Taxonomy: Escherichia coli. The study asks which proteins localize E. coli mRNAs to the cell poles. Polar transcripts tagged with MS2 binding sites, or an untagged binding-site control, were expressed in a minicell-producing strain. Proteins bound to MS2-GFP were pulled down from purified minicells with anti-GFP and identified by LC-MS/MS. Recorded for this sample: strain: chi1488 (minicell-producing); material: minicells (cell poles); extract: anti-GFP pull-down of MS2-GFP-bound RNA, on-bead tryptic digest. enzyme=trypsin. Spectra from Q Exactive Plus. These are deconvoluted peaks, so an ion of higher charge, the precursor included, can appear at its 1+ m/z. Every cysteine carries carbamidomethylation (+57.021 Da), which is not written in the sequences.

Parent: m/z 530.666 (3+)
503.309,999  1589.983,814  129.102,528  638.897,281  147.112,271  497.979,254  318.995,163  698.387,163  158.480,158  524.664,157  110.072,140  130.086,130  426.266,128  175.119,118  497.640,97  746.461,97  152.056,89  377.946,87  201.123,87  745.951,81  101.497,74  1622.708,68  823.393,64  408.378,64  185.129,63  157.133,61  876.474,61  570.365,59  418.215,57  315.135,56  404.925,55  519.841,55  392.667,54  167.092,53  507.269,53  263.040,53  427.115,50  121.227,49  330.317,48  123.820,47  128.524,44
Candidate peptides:
1. VTIHTARPGIVIGKK: 90%
PTMs: none; Calculated monoisotopic mass: 1588.9777 Da; Backbone bonds with an ion: 6 of 14; Species: Escherichia coli; Order taken from the database: A6-K14
Matched peaks:
ion	m/z
Imm-H	110.072
y1-H2O	129.102
y1-NH3	130.086
y1	147.112
b2	201.123
y12 3+	426.266
y14 3+	497.640
y10 2+	519.841
prec-H2O 3+	524.664
y11 2+	570.365
y12 2+	638.897
y14 2+	745.951
prec	1589.983